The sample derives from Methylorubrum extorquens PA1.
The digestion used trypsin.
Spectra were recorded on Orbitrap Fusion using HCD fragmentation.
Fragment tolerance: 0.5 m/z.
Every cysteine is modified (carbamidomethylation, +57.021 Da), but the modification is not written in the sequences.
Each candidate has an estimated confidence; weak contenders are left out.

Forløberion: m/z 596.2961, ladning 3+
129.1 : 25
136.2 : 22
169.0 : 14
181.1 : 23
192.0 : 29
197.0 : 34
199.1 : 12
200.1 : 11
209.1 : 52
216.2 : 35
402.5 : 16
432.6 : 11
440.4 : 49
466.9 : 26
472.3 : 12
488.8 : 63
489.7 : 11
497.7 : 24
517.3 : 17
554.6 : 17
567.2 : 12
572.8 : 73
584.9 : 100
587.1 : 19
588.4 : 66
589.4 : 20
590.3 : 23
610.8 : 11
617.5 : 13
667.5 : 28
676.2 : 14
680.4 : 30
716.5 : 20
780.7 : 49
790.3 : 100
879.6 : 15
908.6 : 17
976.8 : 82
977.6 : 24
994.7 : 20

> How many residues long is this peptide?
Peptide length = 16 residues.

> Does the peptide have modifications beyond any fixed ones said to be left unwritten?
No modifications to list.

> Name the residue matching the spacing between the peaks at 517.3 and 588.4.
Peak-to-peak difference 71.1; matches alanine (A), residue mass 71.0.

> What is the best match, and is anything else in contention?
AHGADDLIDYKADNLR
Confidence: 99%

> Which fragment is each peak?
517.3 = y4, 588.4 = y5, 716.5 = y6, 879.6 = y7, 440.4 = y7(2+), 994.7 = y8, 497.7 = y8(2+), 554.6 = y9(2+), 610.8 = y10(2+), 790.3 = y14(2+), 572.8 = y15(3+), 209.1 = b2, 567.2 = b6, 680.4 = b7, 908.6 = b9, 488.8 = y8-18(2+), 136.2 = imm Y, 589.4 = y5 13C

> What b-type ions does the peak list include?
b2, b6, b7 and b9.

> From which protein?
Zn-binding quinone oxidoreductase (TK0001_5229, A0A2N9AWV2), residues 182 to 197 (other genes whose proteins hold it: 1).

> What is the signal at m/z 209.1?
The m/z 209.1 peak is b2, meaning the first 2 residues (AH), charge 1+.

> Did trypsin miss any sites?
Yes: after K11 (1 in all).